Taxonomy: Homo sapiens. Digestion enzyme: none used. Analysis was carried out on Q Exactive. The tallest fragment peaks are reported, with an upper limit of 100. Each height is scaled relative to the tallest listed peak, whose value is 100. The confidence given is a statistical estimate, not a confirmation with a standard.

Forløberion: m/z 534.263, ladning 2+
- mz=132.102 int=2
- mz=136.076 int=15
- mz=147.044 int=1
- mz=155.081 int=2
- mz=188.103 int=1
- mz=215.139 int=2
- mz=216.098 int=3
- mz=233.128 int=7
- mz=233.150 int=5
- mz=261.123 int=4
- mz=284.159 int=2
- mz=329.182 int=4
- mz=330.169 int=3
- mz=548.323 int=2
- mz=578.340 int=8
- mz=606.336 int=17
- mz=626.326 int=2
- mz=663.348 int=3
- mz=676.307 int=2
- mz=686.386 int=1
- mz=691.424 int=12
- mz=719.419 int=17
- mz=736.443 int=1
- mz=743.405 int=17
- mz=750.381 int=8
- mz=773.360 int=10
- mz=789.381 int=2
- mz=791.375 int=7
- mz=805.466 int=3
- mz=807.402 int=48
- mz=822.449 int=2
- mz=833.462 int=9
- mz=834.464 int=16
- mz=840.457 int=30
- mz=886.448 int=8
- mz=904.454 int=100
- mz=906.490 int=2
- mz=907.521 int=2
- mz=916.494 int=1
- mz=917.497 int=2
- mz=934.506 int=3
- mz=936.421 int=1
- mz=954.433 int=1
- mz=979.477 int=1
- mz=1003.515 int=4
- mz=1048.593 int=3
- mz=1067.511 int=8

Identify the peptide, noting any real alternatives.
YPGSDRIM(ox)L (secure)

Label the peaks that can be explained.
132.10 [y1], 548.32 [y4], 663.35 [y5], 750.38 [y6], 807.40 [y7], 904.45 [y8], 261.12 [b2], 676.31 [b6], 789.38 [b7], 936.42 [b8], 215.14 [y2-CH4SO], 686.39 [y6-CH4SO], 743.41 [y7-CH4SO], 840.46 [y8-CH4SO], 886.45 [y8-H2O], 233.13 [a2], 1067.51 [precursor], 155.08 [int(PG)], 626.33 [int(PGSDRI)], 136.08 [Y immonium]

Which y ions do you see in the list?
y1, y4, y5, y6, y7 and y8.